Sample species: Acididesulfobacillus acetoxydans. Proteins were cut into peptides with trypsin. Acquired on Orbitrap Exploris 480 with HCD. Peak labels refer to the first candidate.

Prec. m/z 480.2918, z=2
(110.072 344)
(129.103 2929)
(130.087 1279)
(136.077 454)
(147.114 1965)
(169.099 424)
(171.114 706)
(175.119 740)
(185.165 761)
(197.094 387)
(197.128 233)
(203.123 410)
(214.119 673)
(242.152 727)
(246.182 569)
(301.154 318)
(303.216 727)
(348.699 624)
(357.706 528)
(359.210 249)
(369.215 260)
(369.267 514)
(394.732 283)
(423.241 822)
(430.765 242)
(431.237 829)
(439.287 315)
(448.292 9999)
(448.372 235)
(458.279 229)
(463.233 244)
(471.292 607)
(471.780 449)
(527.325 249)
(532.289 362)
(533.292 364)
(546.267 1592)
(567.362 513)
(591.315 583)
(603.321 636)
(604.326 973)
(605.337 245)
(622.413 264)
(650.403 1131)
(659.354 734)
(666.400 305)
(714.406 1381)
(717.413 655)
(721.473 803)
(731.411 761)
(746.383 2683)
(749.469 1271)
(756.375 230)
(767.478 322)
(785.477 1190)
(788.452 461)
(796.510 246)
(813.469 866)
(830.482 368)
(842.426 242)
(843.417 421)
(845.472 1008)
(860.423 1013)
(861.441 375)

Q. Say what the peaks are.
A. 147.114 [y1 +K] | 246.182 [y2 +V] | 591.315 [y5 +PTM[+15.9949]] | 430.765 [y7(2+) +LR] | 369.267 [b3 +VLR] | 567.362 [b5 +PT] | 714.406 [b6 +M[+15.9949]] | 357.706 [b6(2+)] | 813.469 [b7 +V] | 129.103 [y1-18] | 130.087 [y1-17] | 527.325 [y5-64] | 796.510 [y7-64] | 650.403 [b6-64] | 348.699 [b6-18(2+)] | 749.469 [b7-64] | 185.165 [a2] | 785.477 [a7] | 448.292 [prec-64(2+)] | 471.292 [prec-18(2+)] | 471.780 [prec-17(2+)]

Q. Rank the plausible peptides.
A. VLRPTM[+15.9949]VK (confidence 0.95)
Probably mixed in: VNSLDQQR [z=2] - 175.119 [y1] | 214.119 [b2] | 301.154 [b3] | 431.237 [y3] | 546.267 [y4] | 659.354 [y5] | 746.383 [y6] | 860.423 [y7]